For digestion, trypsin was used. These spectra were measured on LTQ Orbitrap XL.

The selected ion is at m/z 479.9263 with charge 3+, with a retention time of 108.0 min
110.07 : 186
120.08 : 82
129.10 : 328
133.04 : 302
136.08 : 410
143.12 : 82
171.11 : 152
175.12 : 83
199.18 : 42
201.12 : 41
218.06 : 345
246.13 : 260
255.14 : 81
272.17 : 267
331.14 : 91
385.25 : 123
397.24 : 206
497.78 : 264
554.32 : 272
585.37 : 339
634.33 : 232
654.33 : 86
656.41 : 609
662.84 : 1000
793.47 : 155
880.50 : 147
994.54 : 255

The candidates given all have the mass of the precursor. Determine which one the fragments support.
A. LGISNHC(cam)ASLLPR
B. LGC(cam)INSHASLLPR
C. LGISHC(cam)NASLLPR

B: LGC(cam)INSHASLLPR. Matched b and y ions by option: 8 for A, 15 for B and 8 for C.

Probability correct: 99%
Ion assignments: 110.07 is imm. H, 133.04 is imm. C(cam), 143.12 is a2, 171.11 is b2, 175.12 is y1, 201.12 is int(SL), 218.06 is int(GC(cam)), 255.14 is y2-NH3, 272.17 is y2, 331.14 is b3, 385.25 is y3, 397.24 is y7²⁺, 497.78 is y9²⁺, 554.32 is y10²⁺, 585.37 is y5, 634.33 is y11²⁺, 654.33 is y12-NH3²⁺, 656.41 is y6, 662.84 is y12²⁺, 793.47 is y7, 880.50 is y8, 994.54 is y9